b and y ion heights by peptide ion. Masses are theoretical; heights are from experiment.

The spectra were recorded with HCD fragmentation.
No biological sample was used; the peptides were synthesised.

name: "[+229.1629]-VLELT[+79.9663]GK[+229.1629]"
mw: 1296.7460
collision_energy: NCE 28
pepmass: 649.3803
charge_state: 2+
m_z: [329.239, 376.276, 433.297, 442.323, 571.365, 684.449, 727.395, 969.522]
h: [35, 34, 100, 20, 42, 19, 13, 6]
annotation: ["b1", "y1", "y2", "b2", "b3", "b4", "y4", "y6"]

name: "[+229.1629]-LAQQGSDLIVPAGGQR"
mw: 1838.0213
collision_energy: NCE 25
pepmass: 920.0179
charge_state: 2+
m_z: [175.119, 343.254, 360.199, 414.291, 417.220, 488.258, 542.350, 585.310, 670.409, 684.379, 727.430, 797.463, 814.462, 910.547, 929.489, 1025.574, 1042.573, 1112.606, 1155.657, 1169.627, 1254.725, 1297.686, 1422.815, 1425.745, 1496.782, 1664.917]
h: [14, 36, 2, 25, 6, 3, 23, 100, 20, 30, 8, 10, 7, 61, 55, 5, 17, 6, 39, 24, 83, 14, 3, 14, 30, 4]
annotation: ["y1", "b1", "y3", "b2", "y4", "y5", "b3", "y6", "b4", "y7", "b5", "y8", "b6", "y9", "b7", "y10", "b8", "y11", "b9", "y12", "b10", "y13", "b12", "y14", "y15", "b15"]

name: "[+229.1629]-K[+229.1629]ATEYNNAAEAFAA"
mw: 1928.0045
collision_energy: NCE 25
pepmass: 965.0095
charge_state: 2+
m_z: [161.092, 308.160, 379.198, 579.277, 587.428, 640.356, 658.465, 675.875, 711.393, 759.513, 775.914, 811.433, 884.967, 888.555, 920.486, 1051.619, 1165.662, 1279.705, 1350.742, 1421.779, 1550.822]
h: [1, 2, 2, 1, 2, 7, 1, 16, 25, 2, 63, 100, 50, 3, 35, 2, 2, 1, 4, 3, 2]
annotation: ["y2", "y3", "y4", "y6", "b1", "b7 2+", "b2", "b8 2+", "b9 2+", "b3", "b10 2+", "b11 2+", "b12 2+", "b4", "b13 2+", "b5", "b6", "b7", "b8", "b9", "b10"]

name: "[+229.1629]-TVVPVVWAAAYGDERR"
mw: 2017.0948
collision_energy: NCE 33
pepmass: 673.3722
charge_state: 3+
m_z: [175.119, 230.635, 316.659, 331.218, 398.191, 430.286, 433.709, 460.263, 469.228, 504.746, 529.355, 597.786, 632.311, 647.320, 725.476, 745.381, 794.915, 824.544, 844.448, 866.411, 922.499, 937.449]
h: [50, 93, 5, 42, 9, 21, 11, 14, 17, 17, 87, 38, 12, 11, 78, 32, 10, 100, 14, 7, 19, 13]
annotation: ["y1", "y3 2+", "y5 2+", "b1", "y6 2+", "b2", "y7 2+", "y3", "y8 2+", "y9 2+", "b3", "y10 2+", "y5", "y11 2+", "b5", "y13 2+", "y14 2+", "b6", "y15 2+", "y7", "b15 2+", "y8"]

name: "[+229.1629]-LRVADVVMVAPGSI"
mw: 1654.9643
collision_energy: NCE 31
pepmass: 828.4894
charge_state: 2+
m_z: [132.102, 219.134, 276.155, 373.208, 444.245, 491.816, 557.336, 606.870, 642.389, 690.915, 719.426, 762.942, 784.488, 883.556, 982.625, 1113.665, 1212.734, 1283.771]
h: [1, 9, 4, 100, 26, 11, 46, 61, 76, 1, 7, 7, 8, 3, 6, 11, 16, 44]
annotation: ["y1", "y2", "y3", "y4", "y5", "b7 2+", "b8 2+", "b9 2+", "b10 2+", "b11 2+", "b12 2+", "b13 2+", "b5", "b6", "b7", "b8", "b9", "b10"]

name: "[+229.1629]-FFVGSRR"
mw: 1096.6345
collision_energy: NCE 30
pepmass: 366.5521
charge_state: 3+
m_z: [166.114, 175.119, 209.630, 238.140, 287.675, 331.220, 361.209, 377.239, 418.252, 462.269, 475.274, 524.307, 574.342, 623.375, 680.397, 721.410, 767.429]
h: [1, 52, 3, 7, 7, 1, 25, 84, 6, 11, 19, 100, 7, 7, 7, 7, 4]
annotation: ["y2 2+", "y1", "y3 2+", "y4 2+", "y5 2+", "y2", "y6 2+", "b1", "y3", "b6 2+", "y4", "b2", "y5", "b3", "b4", "y6", "b5"]

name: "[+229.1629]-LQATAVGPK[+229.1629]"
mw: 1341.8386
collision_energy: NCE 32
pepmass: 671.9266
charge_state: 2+
m_z: [343.254, 376.276, 471.313, 473.328, 530.350, 542.350, 629.418, 643.398, 700.456, 714.435, 801.503, 813.503, 870.525, 872.540, 1000.599]
h: [51, 13, 44, 39, 100, 28, 36, 30, 29, 54, 31, 60, 31, 31, 39]
annotation: ["b1", "y1", "b2", "y2", "y3", "b3", "y4", "b4", "y5", "b5", "y6", "b6", "b7", "y7", "y8"]

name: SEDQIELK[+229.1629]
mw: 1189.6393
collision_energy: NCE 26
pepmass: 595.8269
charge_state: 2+
m_z: [217.082, 332.109, 376.276, 460.167, 487.790, 489.360, 573.251, 618.402, 702.294, 731.486]
h: [9, 5, 42, 20, 4, 36, 12, 100, 4, 34]
annotation: ["b2", "b3", "y1", "b4", "y6 2+", "y2", "b5", "y3", "b6", "y4"]

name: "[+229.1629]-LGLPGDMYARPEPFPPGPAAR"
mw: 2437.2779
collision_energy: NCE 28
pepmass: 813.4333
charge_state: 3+
m_z: [175.119, 333.190, 343.254, 400.276, 513.360, 568.298, 652.355, 665.373, 765.403, 782.461, 828.919, 887.463, 909.494, 913.501, 935.990, 963.470, 1013.027, 1048.523, 1132.590, 1135.589]
h: [12, 5, 18, 8, 30, 6, 30, 9, 43, 52, 100, 20, 30, 6, 6, 46, 8, 22, 8, 19]
annotation: ["y1", "y7 2+", "b1", "b2", "b3", "y11 2+", "b10 2+", "y7", "b12 2+", "b6", "y15 2+", "b14 2+", "y9", "b7", "b15 2+", "y18 2+", "b17 2+", "y20 2+", "b20 2+", "y11"]

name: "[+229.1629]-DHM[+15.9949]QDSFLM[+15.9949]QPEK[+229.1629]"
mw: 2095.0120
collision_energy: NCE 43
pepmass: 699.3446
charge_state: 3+
m_z: [241.632, 301.689, 315.149, 345.197, 376.276, 379.179, 436.692, 480.208, 482.256, 505.318, 553.742, 602.371, 610.284, 629.291, 730.430, 757.350, 872.377, 959.409, 1106.477]
h: [15, 7, 20, 37, 75, 24, 59, 44, 67, 37, 4, 100, 1, 14, 5, 3, 4, 3, 3]
annotation: ["b2 2+", "y3 2+", "b3 2+", "b1", "y1", "b4 2+", "b5 2+", "b6 2+", "b2", "y2", "b7 2+", "y3", "b8 2+", "b3", "y4", "b4", "b5", "b6", "b7"]

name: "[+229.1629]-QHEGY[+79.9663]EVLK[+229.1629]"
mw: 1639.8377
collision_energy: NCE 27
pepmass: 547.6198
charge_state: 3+
m_z: [245.184, 248.147, 312.669, 341.180, 358.229, 376.276, 462.694, 489.360, 495.288, 509.265, 527.216, 573.786, 576.750, 588.428, 624.330, 633.292, 642.315, 717.471, 924.381, 960.500, 1017.522, 1053.424, 1152.492]
h: [3, 2, 5, 12, 2, 47, 34, 71, 10, 1, 100, 3, 69, 22, 5, 13, 2, 11, 1, 2, 3, 3, 1]
annotation: ["y2 2+", "b2 2+", "b3 2+", "b4 2+", "b1", "y1", "b5 2+", "y2", "b2", "y6 2+", "b6 2+", "y7 2+", "b7 2+", "y3", "b3", "b8 2+", "y8 2+", "y4", "b5", "y5", "y6", "b6", "b7"]

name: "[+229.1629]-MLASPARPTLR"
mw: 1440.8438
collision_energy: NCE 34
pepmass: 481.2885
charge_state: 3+
m_z: [175.119, 243.655, 288.203, 321.706, 357.224, 361.211, 389.251, 405.751, 449.267, 474.295, 478.781, 484.785, 486.303, 527.307, 541.327, 545.332, 577.831, 632.364, 634.373, 800.454, 810.494]
h: [100, 13, 4, 3, 1, 25, 4, 11, 6, 41, 38, 12, 87, 1, 26, 61, 23, 56, 27, 5, 2]
annotation: ["y1", "y4 2+", "y2", "y5 2+", "y6 2+", "b1", "y3", "y7 2+", "y8 2+", "b2", "b7 2+", "y9 2+", "y4", "b8 2+", "y10 2+", "b3", "b9 2+", "b4", "b10 2+", "b6", "y7"]

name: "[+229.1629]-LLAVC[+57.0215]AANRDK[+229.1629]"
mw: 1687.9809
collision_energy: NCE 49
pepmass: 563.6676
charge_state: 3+
m_z: [343.254, 376.276, 456.338, 491.303, 527.375, 617.332, 626.444, 673.874, 786.474, 857.512, 903.521, 1063.552, 1233.657]
h: [73, 70, 69, 23, 100, 3, 38, 3, 13, 4, 4, 6, 5]
annotation: ["b1", "y1", "b2", "y2", "b3", "y9 2+", "b4", "y10 2+", "b5", "b6", "y6", "y7", "y9"]